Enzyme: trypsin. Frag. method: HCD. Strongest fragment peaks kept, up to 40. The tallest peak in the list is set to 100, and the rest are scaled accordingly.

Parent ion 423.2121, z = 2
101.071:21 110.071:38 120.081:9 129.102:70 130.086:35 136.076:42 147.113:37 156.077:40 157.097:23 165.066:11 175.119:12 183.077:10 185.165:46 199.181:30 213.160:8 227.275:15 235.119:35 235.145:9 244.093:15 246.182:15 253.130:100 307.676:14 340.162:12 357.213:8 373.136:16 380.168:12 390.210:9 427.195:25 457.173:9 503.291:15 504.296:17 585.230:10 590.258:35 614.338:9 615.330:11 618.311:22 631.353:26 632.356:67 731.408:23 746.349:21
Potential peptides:
* VGVYSSPH - 0.99
Modified residues: none | Monoisotopic mass: 844.4079 Da | Mass error: +2.0 ppm | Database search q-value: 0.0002 | Residues the ladder does not order: none
Annotation:
101.071 21 ?
110.071 38 imm(H)
120.081 9 ?
129.102 70 a2
130.086 35 ?
136.076 42 imm(Y)
147.113 37 ?
156.077 40 y1
157.097 23 b2
165.066 11 ?
175.119 12 ?
183.077 10 ?
185.165 46 ?
199.181 30 ?
213.160 8 ?
227.275 15 ?
235.119 35 y2-H2O
235.145 9 ?
244.093 15 ?
246.182 15 ?
253.130 100 y2
307.676 14 ?
340.162 12 y3
357.213 8 ?
373.136 16 ?
380.168 12 ?
390.210 9 ?
427.195 25 y4
457.173 9 ?
503.291 15 ?
504.296 17 ?
585.230 10 ?
590.258 35 y5
614.338 9 ?
615.330 11 ?
618.311 22 ?
631.353 26 ?
632.356 67 ?
731.408 23 ?
746.349 21 y7